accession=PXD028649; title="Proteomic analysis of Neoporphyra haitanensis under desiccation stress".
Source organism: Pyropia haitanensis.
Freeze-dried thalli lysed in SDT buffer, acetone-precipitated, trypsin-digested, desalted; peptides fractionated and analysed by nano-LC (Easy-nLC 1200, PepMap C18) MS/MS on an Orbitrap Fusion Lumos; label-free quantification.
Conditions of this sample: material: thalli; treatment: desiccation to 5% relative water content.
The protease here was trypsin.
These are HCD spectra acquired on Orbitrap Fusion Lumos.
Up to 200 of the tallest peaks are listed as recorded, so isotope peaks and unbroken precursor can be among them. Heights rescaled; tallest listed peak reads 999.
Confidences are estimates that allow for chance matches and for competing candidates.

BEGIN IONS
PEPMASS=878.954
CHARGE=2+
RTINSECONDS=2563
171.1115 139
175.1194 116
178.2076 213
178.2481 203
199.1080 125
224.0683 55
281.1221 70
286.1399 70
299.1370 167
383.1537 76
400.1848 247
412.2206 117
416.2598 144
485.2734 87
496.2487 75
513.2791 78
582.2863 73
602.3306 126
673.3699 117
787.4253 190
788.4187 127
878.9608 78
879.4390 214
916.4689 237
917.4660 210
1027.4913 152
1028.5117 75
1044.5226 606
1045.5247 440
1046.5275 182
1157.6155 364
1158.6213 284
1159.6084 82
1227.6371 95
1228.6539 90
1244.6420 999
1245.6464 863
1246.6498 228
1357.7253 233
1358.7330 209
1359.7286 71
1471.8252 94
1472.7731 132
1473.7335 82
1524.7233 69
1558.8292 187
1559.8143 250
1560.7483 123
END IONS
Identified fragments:
| m/z | ion |
|---|---|
| 175.1194 | y1 +R |
| 416.2598 | y4 +GLA |
| 602.3306 | y5 +W |
| 673.3699 | y6 +A |
| 787.4253 | y7 +N |
| 916.4689 | y8 +E |
| 1044.5226 | y9 +Q |
| 1157.6155 | y10 +I |
| 1244.6420 | y11 +S |
| 1357.7253 | y12 +L |
| 1558.8292 | y14 +SN |
| 199.1080 | b2 +TP |
| 286.1399 | b3 +S |
| 400.1848 | b4 +N |
| 1027.4913 | y9-NH3 |
| 1227.6371 | y11-NH3 |
| 383.1537 | b4-NH3 |
| 496.2487 | b5-NH3 |
| 582.2863 | b6-H2O |
| 171.1115 | a2 |
| 299.1370 | int(PSN) |
| 412.2206 | int(PSNL) |
| 917.4660 | y8 iso1 |
| 1045.5247 | y9 iso1 |
| 1046.5275 | y9 iso2 |
| 1158.6213 | y10 iso1 |
| 1245.6464 | y11 iso1 |
| 1246.6498 | y11 iso2 |
| 1358.7330 | y12 iso1 |
| 1359.7286 | y12 iso2 |
Likeliest peptide: TPSNLSIQENAWGLAR
Match probability: 99%
Modified residues: none; Formula: C76H121N23O25; Monoisotopic mass: 1755.8904 Da; Matched intensity: 77%; Cleavages seen: 12 of 15; Measured neutral mass: 1755.893 Da; Specificity: one end was not made by the enzyme